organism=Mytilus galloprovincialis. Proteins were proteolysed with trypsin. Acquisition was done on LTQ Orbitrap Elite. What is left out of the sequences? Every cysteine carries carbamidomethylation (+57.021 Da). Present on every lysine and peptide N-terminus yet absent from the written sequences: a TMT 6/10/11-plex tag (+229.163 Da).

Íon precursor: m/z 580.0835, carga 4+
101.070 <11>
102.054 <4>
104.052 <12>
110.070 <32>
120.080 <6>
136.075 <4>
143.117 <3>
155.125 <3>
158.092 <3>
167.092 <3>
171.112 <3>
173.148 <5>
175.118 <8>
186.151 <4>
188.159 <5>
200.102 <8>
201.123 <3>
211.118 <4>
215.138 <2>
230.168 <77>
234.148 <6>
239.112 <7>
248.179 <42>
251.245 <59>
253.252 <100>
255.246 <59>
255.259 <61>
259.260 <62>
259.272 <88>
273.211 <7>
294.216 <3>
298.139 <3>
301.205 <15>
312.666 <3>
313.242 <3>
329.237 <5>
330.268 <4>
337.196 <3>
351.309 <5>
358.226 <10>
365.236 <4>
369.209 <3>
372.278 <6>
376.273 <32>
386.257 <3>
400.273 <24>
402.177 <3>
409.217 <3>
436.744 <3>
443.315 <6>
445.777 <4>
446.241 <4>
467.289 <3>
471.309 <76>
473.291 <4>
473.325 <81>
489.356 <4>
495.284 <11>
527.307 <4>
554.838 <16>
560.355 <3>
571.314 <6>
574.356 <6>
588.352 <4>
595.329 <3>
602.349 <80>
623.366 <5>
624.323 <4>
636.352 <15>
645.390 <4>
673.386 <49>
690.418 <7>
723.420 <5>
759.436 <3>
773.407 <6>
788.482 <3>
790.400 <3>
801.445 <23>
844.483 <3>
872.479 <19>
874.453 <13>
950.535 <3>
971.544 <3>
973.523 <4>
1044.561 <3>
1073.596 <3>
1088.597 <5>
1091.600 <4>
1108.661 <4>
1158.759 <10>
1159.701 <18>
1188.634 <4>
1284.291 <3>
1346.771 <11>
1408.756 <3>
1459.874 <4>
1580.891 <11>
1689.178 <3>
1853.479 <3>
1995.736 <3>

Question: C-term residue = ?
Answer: Lysine (K)

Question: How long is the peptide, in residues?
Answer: A total of 15 residues.

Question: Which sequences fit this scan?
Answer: AVAMAQAVTHYKDPK, 0.99

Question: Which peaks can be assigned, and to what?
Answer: y2 473.325, b4 602.349, cleaved tag 230.168, b3 471.309, b5 673.386, y1 376.273, H immonium 110.070, b2 400.273, b6 801.445, b7 872.479, y5 2+ 554.838, int YKD 636.352, b1 301.205, M immonium 104.052, Q immonium 101.070, y7 1346.771, a1 273.211, a2 372.278, a3 443.315, a4 574.356, int HYKD 773.407, y6 2+ 623.366, y8 2+ 723.420, a5 645.390, y3 588.352, Y immonium 136.075, y5 1108.661, int AVTH 409.217, a7 844.483, b8 971.544, int THY 402.177

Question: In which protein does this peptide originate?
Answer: pyridoxal 5'-phosphate synthase (glutamine hydrolyzing) (MGAL_10B058384, A0A8B6FKX5), residues 269 to 283.

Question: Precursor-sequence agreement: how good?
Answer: Theoretical m/z = 580.0881, thus error = -7.9 ppm.

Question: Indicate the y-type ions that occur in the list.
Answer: y1, y2, y3, y5, y6, y7 and y8.